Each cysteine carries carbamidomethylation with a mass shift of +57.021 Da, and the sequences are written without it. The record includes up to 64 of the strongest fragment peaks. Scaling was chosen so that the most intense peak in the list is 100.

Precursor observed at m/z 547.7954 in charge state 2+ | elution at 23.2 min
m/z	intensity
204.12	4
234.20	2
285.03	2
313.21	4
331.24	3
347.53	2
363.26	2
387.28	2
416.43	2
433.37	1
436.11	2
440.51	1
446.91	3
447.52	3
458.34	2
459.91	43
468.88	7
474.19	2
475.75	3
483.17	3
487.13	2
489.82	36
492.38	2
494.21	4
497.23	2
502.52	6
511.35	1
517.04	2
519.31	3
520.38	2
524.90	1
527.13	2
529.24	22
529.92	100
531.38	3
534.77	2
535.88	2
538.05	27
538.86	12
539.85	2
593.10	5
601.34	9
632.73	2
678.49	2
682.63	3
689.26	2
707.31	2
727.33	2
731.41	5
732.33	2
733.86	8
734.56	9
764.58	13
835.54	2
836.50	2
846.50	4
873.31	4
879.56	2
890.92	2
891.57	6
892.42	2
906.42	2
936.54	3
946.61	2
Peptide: ASTAYVNAIGK, probability 99%
Modified residues: none; Formula: C48H79N13O16; Cleavages seen: 6 of 10; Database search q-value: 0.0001
Ions assigned: y2 = 204.12 | b4-H2O = 313.21 | b4 = 331.24 | y9-H2O(2+) = 459.91 | y9(2+) = 468.88 | b5 = 494.21 | b6 = 593.10 | y6 = 601.34 | b7-H2O = 689.26 | b7 = 707.31 | y7 = 764.58 | b9-H2O = 873.31 | b9 = 891.57 | b9 iso1 = 892.42 | y9 = 936.54

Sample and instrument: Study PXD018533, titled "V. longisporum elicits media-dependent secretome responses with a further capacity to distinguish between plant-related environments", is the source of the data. Sample source (organism): Verticillium longisporum. Sample details: strain: Vl43; material: culture supernatant (exoproteome); medium: simulated xylem medium; time: 4 days in test medium after 4 days pre-culture. Protease for the digest: trypsin. Fragmentation by CID; spectra measured on LTQ Orbitrap Velos. Low-resolution MS/MS; allow 0.5 m/z on fragment masses.